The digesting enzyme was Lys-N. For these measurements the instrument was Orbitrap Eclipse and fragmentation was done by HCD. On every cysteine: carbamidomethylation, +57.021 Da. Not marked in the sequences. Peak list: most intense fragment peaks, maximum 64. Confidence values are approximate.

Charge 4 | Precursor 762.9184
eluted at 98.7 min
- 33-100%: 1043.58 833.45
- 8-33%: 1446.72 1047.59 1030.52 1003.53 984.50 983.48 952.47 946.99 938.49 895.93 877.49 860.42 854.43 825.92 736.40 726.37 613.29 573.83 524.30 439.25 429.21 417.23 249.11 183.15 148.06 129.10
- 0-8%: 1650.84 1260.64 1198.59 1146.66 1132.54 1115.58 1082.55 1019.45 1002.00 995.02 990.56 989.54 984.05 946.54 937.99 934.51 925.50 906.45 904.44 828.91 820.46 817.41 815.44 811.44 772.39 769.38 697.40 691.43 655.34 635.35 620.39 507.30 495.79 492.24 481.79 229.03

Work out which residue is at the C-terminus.
A, alanine.

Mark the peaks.
y_5 = 635.35; y_6 = 736.40; y_7 = 833.45; y_7++ = 417.23; y_8 = 946.54; y_9 = 1043.58; y_17++ = 984.05; b_4 = 429.21; b_6 = 613.29; b_7 = 726.37; b_8 = 854.43; b_9 = 983.48; b_9++ = 492.24; b_10 = 1082.55; b_12++ = 655.34; b_14++ = 769.38; b_15 = 1650.84; b_15++ = 825.92; b_17++ = 946.99; b_18++ = 1003.53; y_7-H2O = 815.44; b_15-NH3++ = 817.41; b_17-H2O++ = 937.99; b_18-NH3++ = 995.02; b_17-H2O++ 13C = 938.49

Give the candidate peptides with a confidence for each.
KANDPSLQEVNLNNIKNIPIPTLREFA - 99%
Likely interfering peptide: KVAHALAEGLGVIACIGEKLDEREAGITE, 4+, precursor 763.15. Ions: y_1 = 148.06; y_2 = 249.11; b_5 = 507.30; b_6 = 620.39; b_8 = 820.46; b_9 = 877.49; y_8 = 904.44; b_11 = 1047.59; y_10 = 1132.54; b_12 = 1146.66; y_11 = 1260.64